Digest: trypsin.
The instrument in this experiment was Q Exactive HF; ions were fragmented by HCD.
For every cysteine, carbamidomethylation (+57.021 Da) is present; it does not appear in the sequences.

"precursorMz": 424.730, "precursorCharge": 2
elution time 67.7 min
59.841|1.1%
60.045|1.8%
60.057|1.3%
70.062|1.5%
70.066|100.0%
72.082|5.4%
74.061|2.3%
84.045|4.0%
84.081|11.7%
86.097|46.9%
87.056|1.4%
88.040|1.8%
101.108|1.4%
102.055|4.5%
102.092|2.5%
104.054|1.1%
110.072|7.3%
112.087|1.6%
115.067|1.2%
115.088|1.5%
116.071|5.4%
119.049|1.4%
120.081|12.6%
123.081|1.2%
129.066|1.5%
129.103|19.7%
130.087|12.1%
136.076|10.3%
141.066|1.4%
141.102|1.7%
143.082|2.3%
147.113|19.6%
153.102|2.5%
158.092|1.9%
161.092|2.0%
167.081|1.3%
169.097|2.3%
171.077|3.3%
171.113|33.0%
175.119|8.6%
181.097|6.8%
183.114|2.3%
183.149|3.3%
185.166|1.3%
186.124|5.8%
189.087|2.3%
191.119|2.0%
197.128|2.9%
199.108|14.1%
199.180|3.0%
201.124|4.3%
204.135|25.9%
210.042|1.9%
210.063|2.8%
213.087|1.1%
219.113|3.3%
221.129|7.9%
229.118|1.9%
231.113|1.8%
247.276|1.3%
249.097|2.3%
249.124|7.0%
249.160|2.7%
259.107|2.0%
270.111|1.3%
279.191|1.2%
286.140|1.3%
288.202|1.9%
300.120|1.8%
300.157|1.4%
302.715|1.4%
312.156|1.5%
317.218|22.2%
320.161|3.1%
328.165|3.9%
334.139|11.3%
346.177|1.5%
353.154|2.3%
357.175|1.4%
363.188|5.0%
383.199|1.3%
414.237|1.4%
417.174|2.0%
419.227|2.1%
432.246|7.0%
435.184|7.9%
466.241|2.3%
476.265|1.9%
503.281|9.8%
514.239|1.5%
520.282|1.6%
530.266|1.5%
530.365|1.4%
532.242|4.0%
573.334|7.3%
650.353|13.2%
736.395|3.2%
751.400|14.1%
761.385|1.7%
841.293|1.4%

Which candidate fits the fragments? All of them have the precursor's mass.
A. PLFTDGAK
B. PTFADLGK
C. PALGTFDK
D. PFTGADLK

Choose B, PTFADLGK. Series b and y, matched ions: 2 for A, 10 for B, 3 for C and 4 for D.

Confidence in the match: firm
Marked peaks: 70.07 = Imm-P, 86.10 = Imm-L/I, 171.11 = a2+, 204.14 = y2+, 317.22 = y3+, 129.10 = y1-H2O+, 147.11 = y1+, 751.40 = y7+, 199.11 = b2+, 650.35 = y6+, 120.08 = Imm-F, 130.09 = y1-NH3+, 84.08 = Imm-K-NH3, 334.14 = internal FAD, 503.28 = y5+, 221.13 = internal TF-CO, 432.25 = y4+, 249.12 = internal TF, 181.10 = b2-H2O+, 186.12 = y2-H2O+, 201.12 = internal DL-CO, 532.24 = b5+, 328.17 = b3-H2O+, 219.11 = internal FA, 320.16 = internal TFA, 74.06 = Imm-T, 191.12 = internal FA-CO, 229.12 = internal DL, 88.04 = Imm-D, 231.11 = internal TF-H2O, 346.18 = b3+, 300.16 = internal ADL, 357.18 = internal ADLG, 414.24 = y4-H2O+, 101.11 = Imm-K, 286.14 = internal DLG